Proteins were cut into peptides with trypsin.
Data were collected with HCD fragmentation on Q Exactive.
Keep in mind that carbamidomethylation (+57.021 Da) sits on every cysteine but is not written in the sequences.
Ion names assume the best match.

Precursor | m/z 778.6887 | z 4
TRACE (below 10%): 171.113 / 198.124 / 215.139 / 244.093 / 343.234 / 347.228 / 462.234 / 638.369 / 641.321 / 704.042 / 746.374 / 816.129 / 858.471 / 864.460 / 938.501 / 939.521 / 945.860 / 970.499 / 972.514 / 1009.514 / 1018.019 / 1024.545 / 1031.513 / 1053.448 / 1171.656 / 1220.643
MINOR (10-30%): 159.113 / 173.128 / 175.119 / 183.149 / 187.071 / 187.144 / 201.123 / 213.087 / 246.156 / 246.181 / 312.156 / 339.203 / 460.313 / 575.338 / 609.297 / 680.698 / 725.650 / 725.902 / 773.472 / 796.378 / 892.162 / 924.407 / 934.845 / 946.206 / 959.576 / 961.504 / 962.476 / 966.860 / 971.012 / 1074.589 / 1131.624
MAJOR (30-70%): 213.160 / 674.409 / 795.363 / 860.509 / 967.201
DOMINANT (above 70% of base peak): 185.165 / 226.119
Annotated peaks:
246.181 y(2) +VK
347.228 y(3) +T
460.313 y(4) +L
575.338 y(5) +D
674.409 y(6) +V
773.472 y(7) +V
860.509 y(8) +S
959.576 y(9) +V
1171.656 y(11) +PD
934.845 y(26)³⁺
967.201 y(27)³⁺ +P
725.650 y(27)⁴⁺
213.160 b(2) +VL
725.902 y(14)-H2O²⁺
185.165 a(2)
312.156 PDV internal
343.234 KLT internal
Leading candidate: VLPELNGKLTGM(ox)AFRVPTPDVSVVDLTVK
Posterior probability: 90%
Modifications: oxidation on M12
Intensity explained: 40%
Backbone bonds with an ion: 11 of 28
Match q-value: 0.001
Neutral mass: 3110.726 Da